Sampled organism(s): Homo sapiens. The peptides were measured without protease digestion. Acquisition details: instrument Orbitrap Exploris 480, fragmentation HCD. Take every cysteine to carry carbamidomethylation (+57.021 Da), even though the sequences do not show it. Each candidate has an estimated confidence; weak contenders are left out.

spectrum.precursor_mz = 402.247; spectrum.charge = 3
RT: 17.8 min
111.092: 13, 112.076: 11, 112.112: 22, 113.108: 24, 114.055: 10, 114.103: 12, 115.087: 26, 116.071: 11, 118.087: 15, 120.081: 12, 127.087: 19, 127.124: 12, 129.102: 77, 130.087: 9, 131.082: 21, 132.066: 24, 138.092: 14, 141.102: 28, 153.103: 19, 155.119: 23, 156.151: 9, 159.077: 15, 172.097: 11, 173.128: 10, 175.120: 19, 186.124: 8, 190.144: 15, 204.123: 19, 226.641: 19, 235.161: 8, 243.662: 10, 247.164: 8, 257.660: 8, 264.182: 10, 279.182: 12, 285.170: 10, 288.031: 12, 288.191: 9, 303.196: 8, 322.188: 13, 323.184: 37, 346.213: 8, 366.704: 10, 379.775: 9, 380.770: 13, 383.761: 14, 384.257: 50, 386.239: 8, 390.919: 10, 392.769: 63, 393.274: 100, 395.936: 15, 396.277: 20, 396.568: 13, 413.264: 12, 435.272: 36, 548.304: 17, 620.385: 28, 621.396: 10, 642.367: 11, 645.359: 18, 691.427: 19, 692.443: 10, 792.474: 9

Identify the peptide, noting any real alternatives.
RQKTAGKIFR - 99%

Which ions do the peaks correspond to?
Imm-F at 120.081, y_1 at 175.120, b_4^2 at 257.660, b_2 at 285.170, y_2 at 322.188, y_6^2 at 346.213, prec-NH3^3 at 396.568, b_3 at 413.264, y_3 at 435.272, y_5 at 620.385, b_6 at 642.367, y_6 at 691.427, y_7 at 792.474

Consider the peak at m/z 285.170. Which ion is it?
The m/z 285.170 peak is b_2, meaning the first 2 residues (RQ), charge 1+.

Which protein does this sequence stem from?
Uncharacterized protein C19orf44 (C19orf44, Q9H6X5), residues 389 to 398.